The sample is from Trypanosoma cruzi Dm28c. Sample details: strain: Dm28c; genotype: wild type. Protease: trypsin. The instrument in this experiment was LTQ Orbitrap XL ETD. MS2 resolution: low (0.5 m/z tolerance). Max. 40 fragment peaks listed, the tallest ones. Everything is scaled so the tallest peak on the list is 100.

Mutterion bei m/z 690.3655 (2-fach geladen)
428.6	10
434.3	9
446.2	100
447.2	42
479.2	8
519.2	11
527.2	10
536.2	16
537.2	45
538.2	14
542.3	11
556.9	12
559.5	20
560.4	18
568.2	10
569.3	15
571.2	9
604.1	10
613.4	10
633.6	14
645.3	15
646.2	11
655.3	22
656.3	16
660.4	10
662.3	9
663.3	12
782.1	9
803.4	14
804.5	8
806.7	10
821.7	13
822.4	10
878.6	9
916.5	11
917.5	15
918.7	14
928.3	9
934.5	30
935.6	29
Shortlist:
1. SYVETQLLPAMK | 90%
Monoisotopic mass: 1378.7166 Da
Precursor mass error: -0.1 ppm
Matched intensity: 38%
Bonds covered: 3 of 11
Protein: Acetylornithine deacetylase (TCDM_10814, V5B6I6)
Residues: 369-380
Species: Trypanosoma cruzi
Order not shown by the fragments: S1-E4, T5-L7, P9-K12
Peaks accounted for: y4 = 446.2 | y5 = 559.5 | b4 = 479.2 | b7 = 821.7 | b8 = 934.5 | b7-H2O = 803.4 | b8-H2O = 916.5 | b8-NH3 = 917.5 | y4 13C = 447.2